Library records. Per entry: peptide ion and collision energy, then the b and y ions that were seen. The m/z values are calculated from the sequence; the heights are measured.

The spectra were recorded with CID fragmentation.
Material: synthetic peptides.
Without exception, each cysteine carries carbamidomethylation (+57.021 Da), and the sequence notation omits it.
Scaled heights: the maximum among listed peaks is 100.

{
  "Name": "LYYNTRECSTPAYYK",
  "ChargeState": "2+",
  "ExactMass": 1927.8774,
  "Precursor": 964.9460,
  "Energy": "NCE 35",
  "data": [[277.155, 2, "b(2)"], [310.176, 16, "y(2)"], [415.208, 1, "y(7)²⁺"], [440.218, 2, "b(3)"], [470.730, 1, "b(7)²⁺"], [473.239, 23, "y(3)"], [495.223, 7, "y(8)²⁺"], [544.277, 5, "y(4)"], [554.261, 2, "b(4)"], [594.261, 1, "b(9)²⁺"], [641.329, 76, "y(5)"], [655.309, 2, "b(5)"], [688.319, 5, "y(11)²⁺"], [693.311, 1, "b(11)²⁺"], [728.830, 14, "b(12)²⁺"], [742.377, 10, "y(6)"], [745.341, 6, "y(12)²⁺"], [810.362, 9, "b(13)²⁺"], [811.410, 18, "b(6)"], [826.872, 45, "y(13)²⁺"], [829.409, 8, "y(7)"], [891.893, 7, "b(14)²⁺"], [908.404, 7, "y(14)²⁺"], [940.452, 16, "b(7)"], [989.440, 10, "y(8)"], [1100.483, 14, "b(8)"], [1118.482, 13, "y(9)"], [1187.515, 10, "b(9)"], [1274.583, 4, "y(10)"], [1288.563, 100, "b(10)"], [1375.631, 6, "y(11)"], [1456.653, 43, "b(12)"], [1489.674, 5, "y(12)"], [1619.716, 78, "b(13)"], [1652.737, 3, "y(13)"], [1782.779, 24, "b(14)"]]
}

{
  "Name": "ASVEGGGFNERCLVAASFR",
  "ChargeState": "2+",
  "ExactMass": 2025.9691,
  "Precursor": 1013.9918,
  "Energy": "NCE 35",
  "data": [[322.187, 1, "y(2)"], [387.187, 1, "b(4)"], [409.219, 9, "y(3)"], [444.209, 1, "b(5)"], [480.257, 11, "y(4)"], [501.230, 2, "b(6)"], [540.293, 17, "y(9)²⁺"], [551.294, 25, "y(5)"], [558.252, 1, "b(7)"], [604.814, 3, "y(10)²⁺"], [650.362, 13, "y(6)"], [661.835, 3, "y(11)²⁺"], [689.314, 2, "b(13)²⁺"], [705.320, 1, "b(8)"], [735.370, 2, "y(12)²⁺"], [738.849, 1, "b(14)²⁺"], [763.446, 16, "y(7)"], [763.880, 16, "y(13)²⁺"], [774.367, 1, "b(15)²⁺"], [792.391, 6, "y(14)²⁺"], [809.886, 2, "b(16)²⁺"], [819.363, 2, "b(9)"], [820.902, 100, "y(15)²⁺"], [853.402, 1, "b(17)²⁺"], [885.423, 8, "y(16)²⁺"], [923.477, 30, "y(8)"], [926.936, 2, "b(18)²⁺"], [934.957, 3, "y(17)²⁺"], [948.406, 6, "b(10)"], [978.473, 7, "y(18)²⁺"], [1079.578, 12, "y(9)"], [1104.507, 9, "b(11)"], [1208.620, 2, "y(10)"], [1264.537, 3, "b(12)"], [1322.663, 1, "y(11)"], [1377.622, 5, "b(13)"], [1469.732, 1, "y(12)"], [1476.690, 17, "b(14)"], [1526.753, 1, "y(13)"], [1547.727, 13, "b(15)"], [1583.775, 1, "y(14)"], [1618.764, 12, "b(16)"], [1705.796, 5, "b(17)"], [1852.865, 11, "b(18)"]]
}

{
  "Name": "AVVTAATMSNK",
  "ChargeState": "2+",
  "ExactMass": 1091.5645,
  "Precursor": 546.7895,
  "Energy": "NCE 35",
  "data": [[171.113, 18, "b(2)"], [261.156, 14, "y(2)"], [270.181, 24, "b(3)"], [290.642, 3, "y(5)²⁺"], [326.160, 3, "y(6)²⁺"], [348.188, 32, "y(3)"], [371.229, 23, "b(4)"], [412.203, 2, "y(8)²⁺"], [442.266, 51, "b(5)"], [461.737, 91, "y(9)²⁺"], [479.228, 28, "y(4)"], [511.271, 24, "y(10)²⁺"], [513.303, 46, "b(6)"], [580.276, 45, "y(5)"], [614.351, 25, "b(7)"], [651.313, 100, "y(6)"], [722.350, 45, "y(7)"], [745.391, 17, "b(8)"], [823.398, 92, "y(8)"], [832.423, 18, "b(9)"], [922.466, 80, "y(9)"], [946.466, 6, "b(10)"], [1021.535, 1, "y(10)"]]
}